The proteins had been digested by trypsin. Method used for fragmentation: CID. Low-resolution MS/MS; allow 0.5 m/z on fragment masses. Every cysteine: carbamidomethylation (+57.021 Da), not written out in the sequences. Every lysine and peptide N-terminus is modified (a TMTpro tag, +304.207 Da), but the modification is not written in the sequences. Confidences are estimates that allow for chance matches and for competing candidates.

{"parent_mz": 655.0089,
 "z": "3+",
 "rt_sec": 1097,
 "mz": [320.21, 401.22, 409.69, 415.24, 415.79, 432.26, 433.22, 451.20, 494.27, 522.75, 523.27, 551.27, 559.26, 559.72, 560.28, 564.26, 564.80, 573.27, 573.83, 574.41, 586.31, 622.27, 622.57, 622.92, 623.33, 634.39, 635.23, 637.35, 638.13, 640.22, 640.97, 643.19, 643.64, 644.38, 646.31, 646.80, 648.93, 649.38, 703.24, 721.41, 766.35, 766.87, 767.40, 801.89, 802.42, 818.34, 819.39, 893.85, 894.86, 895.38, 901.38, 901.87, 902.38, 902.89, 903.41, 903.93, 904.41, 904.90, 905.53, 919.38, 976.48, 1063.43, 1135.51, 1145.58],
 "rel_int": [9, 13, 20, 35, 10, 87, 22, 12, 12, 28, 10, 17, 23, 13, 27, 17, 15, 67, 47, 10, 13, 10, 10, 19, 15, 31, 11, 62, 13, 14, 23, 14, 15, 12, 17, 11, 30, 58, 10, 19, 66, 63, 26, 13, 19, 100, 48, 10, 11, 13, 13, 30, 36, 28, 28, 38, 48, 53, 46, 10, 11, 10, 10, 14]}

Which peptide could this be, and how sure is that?
RAAPEASGTPSSDAVSR 99%

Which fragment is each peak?
y8++ = 409.69, b5++ or y4-NH3 = 415.24, y4 = 432.26, y4 13C = 433.22, b7++ = 494.27, b8++ = 522.75, b9++ = 573.27, b3-NH3 = 586.31, y6 = 634.39, y6 13C = 635.23, prec-H2O+++ = 649.38, y7 = 721.41, b13++ = 766.35, b14++ = 801.89, y8 = 818.34, y8 13C = 819.39, b16++ = 894.86, y9 = 919.38, y10 = 976.48, y11 = 1063.43, b9 = 1145.58